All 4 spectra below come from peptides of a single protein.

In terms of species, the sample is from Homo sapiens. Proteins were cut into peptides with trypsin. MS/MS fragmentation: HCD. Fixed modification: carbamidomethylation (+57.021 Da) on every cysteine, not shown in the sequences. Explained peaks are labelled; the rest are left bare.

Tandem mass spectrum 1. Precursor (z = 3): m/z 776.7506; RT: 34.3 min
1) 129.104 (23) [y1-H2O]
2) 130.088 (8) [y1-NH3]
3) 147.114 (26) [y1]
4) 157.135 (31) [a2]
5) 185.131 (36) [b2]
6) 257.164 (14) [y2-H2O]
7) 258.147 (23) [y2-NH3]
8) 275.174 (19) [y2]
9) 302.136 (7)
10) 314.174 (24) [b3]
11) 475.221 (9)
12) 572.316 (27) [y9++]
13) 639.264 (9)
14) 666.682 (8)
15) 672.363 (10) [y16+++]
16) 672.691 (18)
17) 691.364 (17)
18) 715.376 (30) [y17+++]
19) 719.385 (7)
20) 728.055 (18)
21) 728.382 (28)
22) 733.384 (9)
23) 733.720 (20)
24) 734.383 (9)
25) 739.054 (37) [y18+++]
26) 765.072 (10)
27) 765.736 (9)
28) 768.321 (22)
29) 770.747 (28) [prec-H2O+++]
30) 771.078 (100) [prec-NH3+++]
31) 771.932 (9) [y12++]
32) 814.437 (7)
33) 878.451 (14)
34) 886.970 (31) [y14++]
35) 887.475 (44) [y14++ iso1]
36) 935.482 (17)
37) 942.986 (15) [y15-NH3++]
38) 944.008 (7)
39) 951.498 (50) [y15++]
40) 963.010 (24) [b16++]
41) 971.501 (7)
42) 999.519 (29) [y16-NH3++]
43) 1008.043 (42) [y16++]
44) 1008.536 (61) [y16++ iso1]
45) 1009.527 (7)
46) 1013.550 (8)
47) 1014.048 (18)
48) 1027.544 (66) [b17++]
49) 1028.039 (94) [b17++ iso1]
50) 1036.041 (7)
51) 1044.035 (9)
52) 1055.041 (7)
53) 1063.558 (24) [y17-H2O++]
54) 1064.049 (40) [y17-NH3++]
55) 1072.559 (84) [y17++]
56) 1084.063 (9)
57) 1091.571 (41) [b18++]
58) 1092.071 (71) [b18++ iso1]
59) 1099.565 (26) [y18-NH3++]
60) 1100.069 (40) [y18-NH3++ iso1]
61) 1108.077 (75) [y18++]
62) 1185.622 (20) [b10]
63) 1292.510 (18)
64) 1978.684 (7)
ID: IAELETEKRDLERQVNEQK (confident)

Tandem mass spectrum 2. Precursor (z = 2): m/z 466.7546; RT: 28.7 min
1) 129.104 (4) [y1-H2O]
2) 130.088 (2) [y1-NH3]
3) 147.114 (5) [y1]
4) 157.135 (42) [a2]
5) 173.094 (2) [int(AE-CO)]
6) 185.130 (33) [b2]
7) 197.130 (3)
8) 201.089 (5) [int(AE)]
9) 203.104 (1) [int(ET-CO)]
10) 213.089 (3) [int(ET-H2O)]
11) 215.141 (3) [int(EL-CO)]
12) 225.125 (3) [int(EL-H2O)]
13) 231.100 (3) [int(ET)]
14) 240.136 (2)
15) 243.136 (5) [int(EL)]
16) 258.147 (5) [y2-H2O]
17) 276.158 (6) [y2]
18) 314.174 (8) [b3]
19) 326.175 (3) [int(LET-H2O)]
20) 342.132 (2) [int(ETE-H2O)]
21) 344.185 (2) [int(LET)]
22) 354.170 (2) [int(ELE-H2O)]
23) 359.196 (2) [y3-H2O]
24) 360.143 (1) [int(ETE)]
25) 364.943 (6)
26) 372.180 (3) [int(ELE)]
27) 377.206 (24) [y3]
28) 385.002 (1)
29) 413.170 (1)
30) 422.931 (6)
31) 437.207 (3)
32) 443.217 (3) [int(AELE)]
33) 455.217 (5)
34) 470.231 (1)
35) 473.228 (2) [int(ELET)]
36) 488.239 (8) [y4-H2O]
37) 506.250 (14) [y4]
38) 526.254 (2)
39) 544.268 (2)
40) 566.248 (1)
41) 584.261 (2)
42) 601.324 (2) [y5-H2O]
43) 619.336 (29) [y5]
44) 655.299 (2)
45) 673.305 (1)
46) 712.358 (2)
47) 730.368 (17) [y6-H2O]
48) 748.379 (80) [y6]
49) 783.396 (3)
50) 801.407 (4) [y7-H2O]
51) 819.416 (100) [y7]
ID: IAELETEK (confident)

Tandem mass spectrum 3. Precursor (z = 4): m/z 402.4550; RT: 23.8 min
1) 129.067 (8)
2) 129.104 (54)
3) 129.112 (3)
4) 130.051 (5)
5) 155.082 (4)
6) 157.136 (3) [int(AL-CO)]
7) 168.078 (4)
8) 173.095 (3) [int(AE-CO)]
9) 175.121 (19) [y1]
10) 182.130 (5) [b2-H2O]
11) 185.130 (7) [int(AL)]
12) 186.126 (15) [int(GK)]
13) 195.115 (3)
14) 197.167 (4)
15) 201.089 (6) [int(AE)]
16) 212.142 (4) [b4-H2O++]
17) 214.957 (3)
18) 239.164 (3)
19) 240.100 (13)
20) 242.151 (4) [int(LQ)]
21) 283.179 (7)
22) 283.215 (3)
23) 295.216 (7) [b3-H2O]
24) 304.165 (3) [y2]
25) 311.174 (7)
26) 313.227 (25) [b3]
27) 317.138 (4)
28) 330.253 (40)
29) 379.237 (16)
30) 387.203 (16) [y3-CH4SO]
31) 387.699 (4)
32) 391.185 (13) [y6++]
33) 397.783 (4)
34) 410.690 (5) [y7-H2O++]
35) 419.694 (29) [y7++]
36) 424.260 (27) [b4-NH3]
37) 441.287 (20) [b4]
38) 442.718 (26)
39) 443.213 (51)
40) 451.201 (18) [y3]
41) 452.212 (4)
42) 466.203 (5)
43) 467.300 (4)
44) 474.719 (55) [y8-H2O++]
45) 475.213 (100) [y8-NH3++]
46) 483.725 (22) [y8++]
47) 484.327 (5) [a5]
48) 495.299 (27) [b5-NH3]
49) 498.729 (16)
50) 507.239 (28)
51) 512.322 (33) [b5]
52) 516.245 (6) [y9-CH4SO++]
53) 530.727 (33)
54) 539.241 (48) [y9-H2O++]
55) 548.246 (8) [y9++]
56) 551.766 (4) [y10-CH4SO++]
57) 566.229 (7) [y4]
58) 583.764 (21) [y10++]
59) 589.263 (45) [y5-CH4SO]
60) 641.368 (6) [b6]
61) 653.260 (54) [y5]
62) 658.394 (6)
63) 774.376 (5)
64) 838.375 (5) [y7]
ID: KALQAEQGKSDM(ox)ER (confident)

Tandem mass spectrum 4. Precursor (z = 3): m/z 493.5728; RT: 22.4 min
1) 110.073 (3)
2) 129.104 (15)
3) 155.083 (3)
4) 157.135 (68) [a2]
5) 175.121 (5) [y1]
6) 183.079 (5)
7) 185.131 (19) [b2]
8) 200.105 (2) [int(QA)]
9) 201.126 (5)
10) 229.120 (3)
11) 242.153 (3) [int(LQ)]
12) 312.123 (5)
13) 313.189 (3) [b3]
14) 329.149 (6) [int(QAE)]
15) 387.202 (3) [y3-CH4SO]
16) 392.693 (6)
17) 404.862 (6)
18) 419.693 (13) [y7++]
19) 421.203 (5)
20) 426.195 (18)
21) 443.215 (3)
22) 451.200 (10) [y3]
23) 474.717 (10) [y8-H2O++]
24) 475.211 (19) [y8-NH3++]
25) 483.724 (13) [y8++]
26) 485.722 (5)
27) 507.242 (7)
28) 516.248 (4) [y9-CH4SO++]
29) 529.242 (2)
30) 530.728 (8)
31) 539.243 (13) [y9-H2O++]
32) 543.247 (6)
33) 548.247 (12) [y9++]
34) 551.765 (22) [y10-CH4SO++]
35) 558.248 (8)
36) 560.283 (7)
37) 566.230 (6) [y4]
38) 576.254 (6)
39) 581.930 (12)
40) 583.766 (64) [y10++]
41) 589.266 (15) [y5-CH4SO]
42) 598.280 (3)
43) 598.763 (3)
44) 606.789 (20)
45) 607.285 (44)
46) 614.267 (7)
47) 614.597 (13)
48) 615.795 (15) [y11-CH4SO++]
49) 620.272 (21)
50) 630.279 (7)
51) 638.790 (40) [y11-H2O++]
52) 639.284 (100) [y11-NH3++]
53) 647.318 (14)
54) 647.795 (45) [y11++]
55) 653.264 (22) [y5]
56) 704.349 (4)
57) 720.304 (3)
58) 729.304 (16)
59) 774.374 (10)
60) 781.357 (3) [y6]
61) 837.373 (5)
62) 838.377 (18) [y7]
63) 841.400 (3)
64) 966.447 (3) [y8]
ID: ALQAEQGKSDM(ox)ER (confident)

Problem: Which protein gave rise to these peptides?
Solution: Axonemal dynein light intermediate polypeptide 1 (DNALI1, O14645).

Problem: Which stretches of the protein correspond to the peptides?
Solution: KALQAEQGKSDMER (178-191), ALQAEQGKSDMER (179-191), IAELETEK (193-200), IAELETEKRDLERQVNEQK (193-211).

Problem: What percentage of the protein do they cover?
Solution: The coverage comes to 33 of 258 residues, or 13%.